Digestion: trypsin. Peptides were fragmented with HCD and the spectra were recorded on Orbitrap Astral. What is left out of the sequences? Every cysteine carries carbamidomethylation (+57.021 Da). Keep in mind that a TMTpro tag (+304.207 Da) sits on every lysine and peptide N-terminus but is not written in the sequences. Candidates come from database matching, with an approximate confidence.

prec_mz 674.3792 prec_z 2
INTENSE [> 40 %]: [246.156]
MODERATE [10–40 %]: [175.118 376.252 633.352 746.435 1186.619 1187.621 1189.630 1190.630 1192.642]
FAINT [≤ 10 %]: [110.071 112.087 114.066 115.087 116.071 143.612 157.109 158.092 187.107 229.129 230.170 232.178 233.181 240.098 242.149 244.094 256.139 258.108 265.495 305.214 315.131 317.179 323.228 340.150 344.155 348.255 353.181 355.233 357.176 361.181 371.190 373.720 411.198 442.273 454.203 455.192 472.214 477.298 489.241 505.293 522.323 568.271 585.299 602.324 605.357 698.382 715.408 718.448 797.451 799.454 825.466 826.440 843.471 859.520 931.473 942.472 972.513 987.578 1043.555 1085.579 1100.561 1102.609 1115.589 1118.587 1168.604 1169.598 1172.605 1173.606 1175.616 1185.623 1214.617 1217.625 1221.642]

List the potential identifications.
{"AEQLLQDAR": "99%"}

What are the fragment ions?
112.087 -> Imm-R-NH3, 157.109 -> y1-H2O, 158.092 -> y1-NH3, 175.118 -> y1, 229.129 -> y2-NH3, 240.098 -> int(EQ-H2O), 242.149 -> int(QL), 244.094 -> int(QD), 246.156 -> y2, 258.108 -> int(EQ), 305.214 -> tag ion, 315.131 -> int(QDA), 344.155 -> y3-NH3, 348.255 -> a1, 353.181 -> int(EQL-H2O), 355.233 -> int(QLL), 357.176 -> int(LQD), 361.181 -> y3, 371.190 -> int(EQL), 376.252 -> b1, 472.214 -> y4-NH3, 477.298 -> a2, 489.241 -> y4, 505.293 -> b2, 585.299 -> y5-NH3, 602.324 -> y5, 605.357 -> a3, 633.352 -> b3, 698.382 -> y6-NH3, 715.408 -> y6, 746.435 -> b4, 826.440 -> y7-NH3, 843.471 -> y7, 859.520 -> b5, 972.513 -> y8, 987.578 -> b6, 1085.579 -> b7-NH3, 1102.609 -> b7

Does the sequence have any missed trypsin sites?
Missed cleavages: none.

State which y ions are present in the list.
y1, y2, y3, y4, y5, y6, y7 and y8.